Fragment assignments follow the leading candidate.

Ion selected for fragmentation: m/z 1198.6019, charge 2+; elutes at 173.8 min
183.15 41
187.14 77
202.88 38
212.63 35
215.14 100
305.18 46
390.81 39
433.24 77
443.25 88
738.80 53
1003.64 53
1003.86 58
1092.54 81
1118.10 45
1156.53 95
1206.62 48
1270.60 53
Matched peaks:
- 187.14: a2
- 215.14: b2
- 305.18: y3
- 433.24: y4
- 443.25: b4
- 1092.54: y11-CH4SO
- 1156.53: y11
ID: TILDVSGAEQLLGSGDM[+15.9949]LFQSAK
Estimated confidence: 0.60
Alternatives: none
Neutral mass: 2395.189 Da

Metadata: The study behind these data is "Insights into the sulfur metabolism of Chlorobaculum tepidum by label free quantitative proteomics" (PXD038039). Taxon: Chlorobaculum tepidum TLS. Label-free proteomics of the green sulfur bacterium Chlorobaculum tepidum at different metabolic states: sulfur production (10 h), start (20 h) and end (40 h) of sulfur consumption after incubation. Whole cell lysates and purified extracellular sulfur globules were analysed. Sample conditions: material: whole cell lysate; time: 40 hours post incubation. Proteolysis: trypsin. Fragmentation method: HCD.